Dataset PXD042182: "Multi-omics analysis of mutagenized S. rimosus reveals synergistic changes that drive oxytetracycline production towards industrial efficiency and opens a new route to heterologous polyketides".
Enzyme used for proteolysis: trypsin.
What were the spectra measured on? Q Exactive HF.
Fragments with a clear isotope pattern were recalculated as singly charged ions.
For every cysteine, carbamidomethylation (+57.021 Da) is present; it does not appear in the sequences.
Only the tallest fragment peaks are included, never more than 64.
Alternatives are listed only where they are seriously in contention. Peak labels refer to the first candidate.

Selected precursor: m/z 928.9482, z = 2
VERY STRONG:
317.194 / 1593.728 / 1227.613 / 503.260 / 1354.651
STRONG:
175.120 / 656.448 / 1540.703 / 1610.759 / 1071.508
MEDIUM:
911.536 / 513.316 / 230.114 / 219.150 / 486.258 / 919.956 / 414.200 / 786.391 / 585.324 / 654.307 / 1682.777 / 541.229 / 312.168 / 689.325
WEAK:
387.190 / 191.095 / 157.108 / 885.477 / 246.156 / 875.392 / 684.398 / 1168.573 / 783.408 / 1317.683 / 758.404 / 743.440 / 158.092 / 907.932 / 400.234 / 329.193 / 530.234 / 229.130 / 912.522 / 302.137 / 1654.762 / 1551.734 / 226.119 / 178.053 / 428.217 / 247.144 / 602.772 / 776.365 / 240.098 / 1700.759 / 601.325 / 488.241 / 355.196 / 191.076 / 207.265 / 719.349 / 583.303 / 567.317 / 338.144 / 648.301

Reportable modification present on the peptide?
No.

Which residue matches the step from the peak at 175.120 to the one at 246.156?
A gap of 71.036 fits alanine (A), residue mass 71.037.

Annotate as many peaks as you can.
y1: 175.120
y2: 246.156
y3: 317.194
y5: 503.260
y7: 689.325
y9: 875.392
y11: 1071.508
y12: 1227.613
y17: 1610.759
b2: 247.144
b8: 786.391
b12: 1168.573
b14: 1354.651
b16: 1540.703
b18: 1682.777
y1-H2O: 157.108
y1-NH3: 158.092
b2-H2O: 229.130
b17-H2O: 1593.728
a2: 219.150
p-H2O²⁺: 919.956

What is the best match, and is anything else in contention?
VFPGGGDRPVGEADADAAR
P(correct): 0.99
Runners-up: -

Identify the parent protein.
3-dehydroshikimate dehydratase (asbF, A0ABY3Z6R1), residues 93 to 111.